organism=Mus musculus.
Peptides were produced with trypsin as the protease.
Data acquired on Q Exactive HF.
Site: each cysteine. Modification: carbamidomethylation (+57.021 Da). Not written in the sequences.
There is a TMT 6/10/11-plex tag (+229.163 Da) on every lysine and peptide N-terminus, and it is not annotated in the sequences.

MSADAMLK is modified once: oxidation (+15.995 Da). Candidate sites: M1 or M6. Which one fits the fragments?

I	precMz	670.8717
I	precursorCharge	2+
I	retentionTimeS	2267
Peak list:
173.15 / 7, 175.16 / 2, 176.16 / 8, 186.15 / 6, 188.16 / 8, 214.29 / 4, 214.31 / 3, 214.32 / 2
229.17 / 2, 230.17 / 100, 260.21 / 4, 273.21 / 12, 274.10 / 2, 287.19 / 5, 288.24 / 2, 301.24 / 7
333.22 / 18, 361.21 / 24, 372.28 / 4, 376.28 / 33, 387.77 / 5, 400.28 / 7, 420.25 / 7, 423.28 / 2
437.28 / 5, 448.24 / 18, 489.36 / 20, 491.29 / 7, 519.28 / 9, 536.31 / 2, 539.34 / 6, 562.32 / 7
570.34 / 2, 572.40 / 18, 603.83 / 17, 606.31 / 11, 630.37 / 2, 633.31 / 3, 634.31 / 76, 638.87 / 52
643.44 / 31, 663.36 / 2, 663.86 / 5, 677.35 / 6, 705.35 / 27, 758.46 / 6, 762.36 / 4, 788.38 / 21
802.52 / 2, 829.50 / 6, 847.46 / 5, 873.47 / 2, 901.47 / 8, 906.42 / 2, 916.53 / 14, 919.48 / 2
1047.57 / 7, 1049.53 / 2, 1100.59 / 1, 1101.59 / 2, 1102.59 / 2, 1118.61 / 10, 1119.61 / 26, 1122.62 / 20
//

MSADAM(+15.99)LK, with M6 as the site. b1 at 361.21, b4 at 634.31 and b5 at 705.35 can be matched with the modification on M6, but not with it on M1.

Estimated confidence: 99%
Interpreted peaks: tag ion 230.17 | internal SAD 274.10 | a1 333.22 | b1 361.21 | y1 376.28 | a2 420.25 | b2 448.24 | y2 489.36 | a3 491.29 | b3 519.28 | y3-CH4SO 572.40 | a4 606.31 | b4 634.31 | precursor-CH4SO(2+) 638.87 | y4-CH4SO 643.44 | a5 677.35 | b5 705.35 | y5-CH4SO 758.46 | b6-CH4SO 788.38 | y6-CH4SO 829.50 | b7-CH4SO 901.47 | y7-CH4SO 916.53